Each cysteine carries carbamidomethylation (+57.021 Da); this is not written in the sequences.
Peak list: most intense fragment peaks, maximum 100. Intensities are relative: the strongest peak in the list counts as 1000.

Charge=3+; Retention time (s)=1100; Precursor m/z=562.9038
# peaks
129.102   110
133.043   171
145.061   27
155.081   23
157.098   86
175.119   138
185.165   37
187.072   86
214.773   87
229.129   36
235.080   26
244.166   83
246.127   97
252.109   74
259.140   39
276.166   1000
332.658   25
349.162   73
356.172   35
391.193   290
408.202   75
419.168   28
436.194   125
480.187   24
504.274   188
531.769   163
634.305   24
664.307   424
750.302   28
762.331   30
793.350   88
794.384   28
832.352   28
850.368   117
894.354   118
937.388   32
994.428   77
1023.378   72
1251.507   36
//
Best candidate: SPNHPCGSGECIDTR
How sure: confident
Alternatives: -
Modifications: only the fixed ones; Formula: C65H103N23O26S2; Error: +0.6 ppm; Share of listed intensity explained: 79%; Backbone bonds with an ion: 10 of 14; Protein: Ig-like domain-containing protein (DPMN_161656, A0A9D4EQ48); Location: 191-205; Protein's organism: Dreissena polymorpha
Peak annotations:
| m/z | ion |
|---|---|
| 175.119 | y1 |
| 276.166 | y2 |
| 391.193 | y3 |
| 504.274 | y4 |
| 664.307 | y5 |
| 332.658 | y5++ |
| 793.350 | y6 |
| 850.368 | y7 |
| 994.428 | y9 |
| 1251.507 | y11 |
| 436.194 | b4 |
| 750.302 | b7 |
| 419.168 | b8++ |
| 894.354 | b9 |
| 259.140 | y2-NH3 |
| 832.352 | y7-H2O |
| 157.098 | a2 |
| 408.202 | a4 |
| 145.061 | int. GS |
| 187.072 | int. GE |
| 252.109 | int. NH |
| 349.162 | int. PNH |
| 133.043 | C(cam) immonium |

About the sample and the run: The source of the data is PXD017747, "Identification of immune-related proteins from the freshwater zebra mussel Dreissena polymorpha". Material from Dreissena polymorpha was analysed. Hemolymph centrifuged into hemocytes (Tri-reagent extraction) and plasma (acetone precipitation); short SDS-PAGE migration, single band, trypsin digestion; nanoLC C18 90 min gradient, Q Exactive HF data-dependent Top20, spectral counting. Digestion was done with trypsin. Spectra were acquired on Q Exactive HF.